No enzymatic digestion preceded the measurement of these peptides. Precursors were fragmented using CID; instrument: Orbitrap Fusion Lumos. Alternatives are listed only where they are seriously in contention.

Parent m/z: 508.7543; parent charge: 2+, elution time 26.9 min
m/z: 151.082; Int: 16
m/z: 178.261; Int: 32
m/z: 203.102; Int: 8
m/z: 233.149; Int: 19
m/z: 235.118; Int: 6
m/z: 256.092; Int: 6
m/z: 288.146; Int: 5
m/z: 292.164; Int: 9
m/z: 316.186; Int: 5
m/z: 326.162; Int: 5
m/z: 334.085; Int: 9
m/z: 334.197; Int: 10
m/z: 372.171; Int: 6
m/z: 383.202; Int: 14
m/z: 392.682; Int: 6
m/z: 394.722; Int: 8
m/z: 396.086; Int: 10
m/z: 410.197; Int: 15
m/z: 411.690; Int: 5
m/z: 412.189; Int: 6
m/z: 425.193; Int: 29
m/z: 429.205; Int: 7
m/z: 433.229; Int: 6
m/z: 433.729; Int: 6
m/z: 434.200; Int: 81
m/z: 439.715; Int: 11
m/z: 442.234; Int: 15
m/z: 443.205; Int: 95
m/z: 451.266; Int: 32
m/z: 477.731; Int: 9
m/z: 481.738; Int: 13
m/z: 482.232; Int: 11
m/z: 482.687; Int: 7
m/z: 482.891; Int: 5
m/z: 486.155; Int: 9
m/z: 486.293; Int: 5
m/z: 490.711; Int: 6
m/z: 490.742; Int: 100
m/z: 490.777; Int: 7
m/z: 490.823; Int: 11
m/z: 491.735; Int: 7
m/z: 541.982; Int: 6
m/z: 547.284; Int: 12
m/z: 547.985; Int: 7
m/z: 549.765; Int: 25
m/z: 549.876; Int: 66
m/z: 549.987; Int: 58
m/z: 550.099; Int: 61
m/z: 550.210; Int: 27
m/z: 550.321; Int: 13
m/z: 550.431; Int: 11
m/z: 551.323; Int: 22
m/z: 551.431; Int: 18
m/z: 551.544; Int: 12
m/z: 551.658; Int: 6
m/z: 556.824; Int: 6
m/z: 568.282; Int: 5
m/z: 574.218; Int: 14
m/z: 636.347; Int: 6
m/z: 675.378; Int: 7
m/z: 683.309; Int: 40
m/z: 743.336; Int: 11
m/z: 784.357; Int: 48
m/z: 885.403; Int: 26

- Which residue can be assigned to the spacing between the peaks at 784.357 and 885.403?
  The match is threonine (T): gap 101.046, residue mass 101.048.

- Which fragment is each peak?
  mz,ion
233.149,y2
316.186,y3-H2O
334.197,y3
383.202,internal PER
392.682,b7++
434.200,b8-H2O++
442.234,y8-H2O++
443.205,b8++
568.282,internal PERGQ
675.378,y6
683.309,b6
784.357,b7
885.403,b8

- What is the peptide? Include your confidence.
  * DPERGQTTL [confident]